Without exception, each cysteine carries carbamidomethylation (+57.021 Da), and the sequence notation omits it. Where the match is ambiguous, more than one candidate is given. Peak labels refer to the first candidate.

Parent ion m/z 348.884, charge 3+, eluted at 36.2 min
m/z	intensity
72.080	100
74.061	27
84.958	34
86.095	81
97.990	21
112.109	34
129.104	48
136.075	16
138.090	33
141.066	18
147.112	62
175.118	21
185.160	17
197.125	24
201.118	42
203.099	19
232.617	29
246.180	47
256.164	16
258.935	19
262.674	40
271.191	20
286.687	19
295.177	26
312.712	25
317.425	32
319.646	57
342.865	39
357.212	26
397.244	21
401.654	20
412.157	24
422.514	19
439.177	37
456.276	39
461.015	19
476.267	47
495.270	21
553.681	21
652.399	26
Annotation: 147.112 y1, 74.061 y1^2+, 246.180 y2, 476.267 y4, 295.177 y5^2+, 456.276 b4, 357.212 y3-H2O, 652.399 b6-H2O, 72.080 V immonium, 86.095 L/I immonium
Leading candidate: VKVEITEVK
Confidence: 95%
Mods: none | Monoisotopic mass: 1043.6227 Da | Protein: Deoxyribonuclease (HFX_0728, I3R2J1) | Location: 113-121 | Observed mass: 1043.630 Da | Order not shown by the fragments: V1-E4, T6-E7

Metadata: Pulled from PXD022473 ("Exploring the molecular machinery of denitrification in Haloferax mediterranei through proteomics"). The sample originates from Haloferax mediterranei ATCC 33500. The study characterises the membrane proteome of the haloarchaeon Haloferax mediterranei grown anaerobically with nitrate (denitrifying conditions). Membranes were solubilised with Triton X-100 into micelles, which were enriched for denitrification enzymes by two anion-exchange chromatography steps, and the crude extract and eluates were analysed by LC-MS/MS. Conditions of this sample: strain: R-4 (ATCC 33500); material: membrane fraction (detergent micelles); genotype: wild type; treatment: anaerobic with 50 mM nitrate (denitrifying); time: 6 days anaerobic incubation; medium: 20% salt water with 0.5% yeast extract; extract: Triton X-100 solubilised membrane proteins; method: reversed-phase peptide LC, positive ESI QTOF, Auto MS/MS. Digested with trypsin. For these spectra the fragmentation method was CID.